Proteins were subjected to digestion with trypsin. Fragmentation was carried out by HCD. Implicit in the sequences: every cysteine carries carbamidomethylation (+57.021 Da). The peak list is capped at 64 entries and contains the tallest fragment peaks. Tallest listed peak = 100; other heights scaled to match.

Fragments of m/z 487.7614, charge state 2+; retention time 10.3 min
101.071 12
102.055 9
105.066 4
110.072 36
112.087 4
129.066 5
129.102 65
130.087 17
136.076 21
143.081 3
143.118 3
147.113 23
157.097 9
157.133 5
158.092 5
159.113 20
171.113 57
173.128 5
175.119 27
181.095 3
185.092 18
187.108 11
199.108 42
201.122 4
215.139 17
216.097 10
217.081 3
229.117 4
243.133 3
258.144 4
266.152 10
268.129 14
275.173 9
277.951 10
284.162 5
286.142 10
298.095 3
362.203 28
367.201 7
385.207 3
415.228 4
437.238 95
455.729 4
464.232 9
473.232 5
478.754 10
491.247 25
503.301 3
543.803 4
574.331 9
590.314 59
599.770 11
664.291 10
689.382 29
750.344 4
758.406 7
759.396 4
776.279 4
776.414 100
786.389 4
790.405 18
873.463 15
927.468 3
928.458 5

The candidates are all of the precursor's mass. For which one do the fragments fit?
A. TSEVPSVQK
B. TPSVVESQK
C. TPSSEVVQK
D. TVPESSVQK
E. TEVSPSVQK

Chosen: B (TPSVVESQK).

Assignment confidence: 99%
Peak identities: 101.071 [Imm-Q] | 102.055 [Imm-E] | 129.102 [y1-H2O] | 130.087 [y1-NH3] | 147.113 [y1] | 157.097 [internal-PS-CO] | 159.113 [internal-SV-CO] | 171.113 [a2] | 181.095 [b2-H2O] | 185.092 [internal-PS] | 187.108 [internal-SV] | 199.108 [b2] | 201.122 [internal-VE-CO] | 216.097 [internal-SQ] | 217.081 [internal-ES] | 229.117 [internal-VE] | 258.144 [a3] | 266.152 [internal-PSV-H2O] | 268.129 [b3-H2O] | 275.173 [y2] | 284.162 [internal-PSV] | 286.142 [b3] | 362.203 [y3] | 367.201 [b4-H2O] | 385.207 [b4] | 437.238 [y8++] | 473.232 [y4-H2O] | 478.754 [parent-H2O++] | 491.247 [y4] | 590.314 [y5] | 689.382 [y6] | 758.406 [y7-H2O] | 776.414 [y7] | 873.463 [y8]